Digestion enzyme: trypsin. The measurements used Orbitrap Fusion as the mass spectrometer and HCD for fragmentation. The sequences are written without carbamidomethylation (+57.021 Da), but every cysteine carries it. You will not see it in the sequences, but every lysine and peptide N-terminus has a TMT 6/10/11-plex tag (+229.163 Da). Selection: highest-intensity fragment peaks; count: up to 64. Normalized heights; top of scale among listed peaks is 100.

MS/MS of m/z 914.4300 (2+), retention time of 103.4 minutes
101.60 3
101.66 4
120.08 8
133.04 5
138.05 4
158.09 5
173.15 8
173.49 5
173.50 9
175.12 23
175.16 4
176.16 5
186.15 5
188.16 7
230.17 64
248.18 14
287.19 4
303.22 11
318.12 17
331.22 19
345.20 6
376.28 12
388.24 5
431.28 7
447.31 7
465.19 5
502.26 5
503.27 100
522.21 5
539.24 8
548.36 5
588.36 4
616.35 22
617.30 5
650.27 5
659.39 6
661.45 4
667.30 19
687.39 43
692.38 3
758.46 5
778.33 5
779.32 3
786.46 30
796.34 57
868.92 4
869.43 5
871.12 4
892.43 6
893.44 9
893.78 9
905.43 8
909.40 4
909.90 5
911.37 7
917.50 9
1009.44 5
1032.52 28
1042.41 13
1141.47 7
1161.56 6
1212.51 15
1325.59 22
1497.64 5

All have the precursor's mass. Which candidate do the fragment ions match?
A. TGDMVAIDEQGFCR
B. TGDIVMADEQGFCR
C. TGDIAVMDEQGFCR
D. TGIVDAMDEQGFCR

Option C: TGDIAVMDEQGFCR. Matched b and y ions by option: 13 for A, 15 for B, 19 for C and 13 for D.

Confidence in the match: high
Assigned peaks:
imm. F	120.08
imm. C(cam)	133.04
y1-NH3	158.09
y1	175.12
tag ion	230.17
a1	303.22
y2-NH3	318.12
b1	331.22
b2	388.24
y3-NH3	465.19
b3	503.27
y4-NH3	522.21
y4	539.24
a4	588.36
b4	616.35
y5-NH3	650.27
a5	659.39
y5	667.30
b5	687.39
a6	758.46
y6-H2O	778.33
b6	786.46
y6	796.34
parent-H2O^2+	905.43
y7	911.37
b7	917.50
b8	1032.52
y8	1042.41
y9	1141.47
b9	1161.56
y10	1212.51
y11	1325.59
y13	1497.64